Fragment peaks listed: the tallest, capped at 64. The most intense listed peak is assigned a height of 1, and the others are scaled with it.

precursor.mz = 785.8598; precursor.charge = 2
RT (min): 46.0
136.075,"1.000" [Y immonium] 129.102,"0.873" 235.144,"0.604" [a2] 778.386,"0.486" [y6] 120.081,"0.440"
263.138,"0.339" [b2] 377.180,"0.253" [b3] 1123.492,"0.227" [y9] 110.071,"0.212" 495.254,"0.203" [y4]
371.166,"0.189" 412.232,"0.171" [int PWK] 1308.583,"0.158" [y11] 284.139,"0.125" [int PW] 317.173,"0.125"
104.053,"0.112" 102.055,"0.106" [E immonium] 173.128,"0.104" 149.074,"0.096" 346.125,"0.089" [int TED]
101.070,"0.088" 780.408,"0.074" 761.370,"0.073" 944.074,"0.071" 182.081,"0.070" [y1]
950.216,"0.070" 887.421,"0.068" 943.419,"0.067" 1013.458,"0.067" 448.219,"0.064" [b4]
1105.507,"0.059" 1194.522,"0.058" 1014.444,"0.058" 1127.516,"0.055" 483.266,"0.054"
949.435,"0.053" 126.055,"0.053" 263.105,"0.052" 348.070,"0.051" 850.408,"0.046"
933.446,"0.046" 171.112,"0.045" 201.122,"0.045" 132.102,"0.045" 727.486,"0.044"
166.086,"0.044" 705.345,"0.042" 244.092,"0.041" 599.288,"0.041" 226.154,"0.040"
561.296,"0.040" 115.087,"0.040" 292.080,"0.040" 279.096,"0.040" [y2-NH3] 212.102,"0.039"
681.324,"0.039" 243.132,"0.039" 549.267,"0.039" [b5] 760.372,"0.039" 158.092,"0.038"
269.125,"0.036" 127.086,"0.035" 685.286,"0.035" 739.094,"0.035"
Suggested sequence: YVNATEDPWKANY (99%)
Chemical formula: C72H99N17O23
Monoisotopic mass: 1569.7100 Da
Precursor mass error: -3.1 ppm
Matched intensity: 49%
Cleavages seen: 7 of 12
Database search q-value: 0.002
Precursor neutral mass: 1569.705 Da

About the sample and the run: The sample is from Mus musculus. Digestion: none; peptides measured without protease treatment. Instrument = Q Exactive.